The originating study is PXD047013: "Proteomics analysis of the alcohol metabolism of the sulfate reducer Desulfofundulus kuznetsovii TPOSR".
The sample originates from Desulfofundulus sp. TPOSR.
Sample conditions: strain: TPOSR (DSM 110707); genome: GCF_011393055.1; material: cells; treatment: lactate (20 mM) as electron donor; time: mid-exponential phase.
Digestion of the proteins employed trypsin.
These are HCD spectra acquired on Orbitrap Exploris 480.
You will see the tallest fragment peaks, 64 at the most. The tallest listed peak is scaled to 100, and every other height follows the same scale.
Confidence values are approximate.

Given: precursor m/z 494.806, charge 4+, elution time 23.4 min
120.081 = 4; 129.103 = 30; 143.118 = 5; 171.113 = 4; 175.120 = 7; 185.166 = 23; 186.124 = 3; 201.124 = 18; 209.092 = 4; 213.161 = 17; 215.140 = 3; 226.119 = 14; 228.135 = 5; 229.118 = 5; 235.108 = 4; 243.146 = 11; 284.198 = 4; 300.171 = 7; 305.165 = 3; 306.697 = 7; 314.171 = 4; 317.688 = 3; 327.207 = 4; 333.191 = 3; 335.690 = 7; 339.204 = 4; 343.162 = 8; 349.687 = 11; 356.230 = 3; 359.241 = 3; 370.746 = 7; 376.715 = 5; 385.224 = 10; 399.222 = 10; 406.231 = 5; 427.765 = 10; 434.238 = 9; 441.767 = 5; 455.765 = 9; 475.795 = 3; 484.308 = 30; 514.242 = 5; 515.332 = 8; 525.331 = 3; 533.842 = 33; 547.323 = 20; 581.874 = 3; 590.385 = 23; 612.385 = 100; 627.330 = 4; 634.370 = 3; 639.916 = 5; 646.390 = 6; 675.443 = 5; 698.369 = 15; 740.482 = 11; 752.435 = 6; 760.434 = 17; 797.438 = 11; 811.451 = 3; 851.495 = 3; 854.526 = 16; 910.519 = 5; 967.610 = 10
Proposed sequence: M[+15.9949]KHTLAVLVLNKPGVLAR (prob. 99%)
Modified residues: oxidation on M1 | Molecular formula: C89H158N26O22S | Matched intensity: 69% | Cleavages seen: 12 of 17 | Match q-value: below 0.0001 | Protein match: Acetolactate synthase small subunit (SAMN02745219_02641, A0A1M6JL77) | Residues: 1-18 | Residues whose order the peaks leave open: M1-T4, G14-V15, L16-A17
Marked peaks: 612.385 [y6] | 533.842 [y10(2+)] | 484.308 [y9(2+)] | 590.385 [y11(2+)] | 185.166 [int. VL-CO] | 213.161 [int. VL] | 854.526 [y8] | 698.369 [b6] | 349.687 [b6(2+)] | 740.482 [y7] | 243.146 [int. NK] | 797.438 [b7] | 427.765 [y8(2+)] | 967.610 [y9] | 399.222 [b7(2+)] | 455.765 [b8(2+)] | 515.332 [y5] | 370.746 [y7(2+)] | 175.120 [y1] | 306.697 [y6(2+)] | 514.242 [b4] | 910.519 [b8] | 639.916 [y12(2+)] | 675.443 [y13(2+)] | 228.135 [int. LN] | 143.118 [int. AV-CO] | 627.330 [b5] | 284.198 [int. LAV] | 314.171 [b5(2+)] | 327.207 [int. VLN] | 171.113 [int. AV] | 356.230 [y10(3+)] | 475.795 [y9-NH3(2+)] | 359.241 [y3] | 581.874 [y11-NH3(2+)] | 634.370 [b6-CH4SO] | 215.140 [int. TL] | 305.165 [b5-H2O(2+)] | 525.331 [y10-NH3(2+)]
Likely co-fragmented peptide: DINVLTGTR, charge 2, m/z 494.78; its peaks: 229.118 [b2] | 333.191 [y3] | 343.162 [b3] | 434.238 [y4] | 547.323 [y5] | 646.390 [y6] | 760.434 [y7]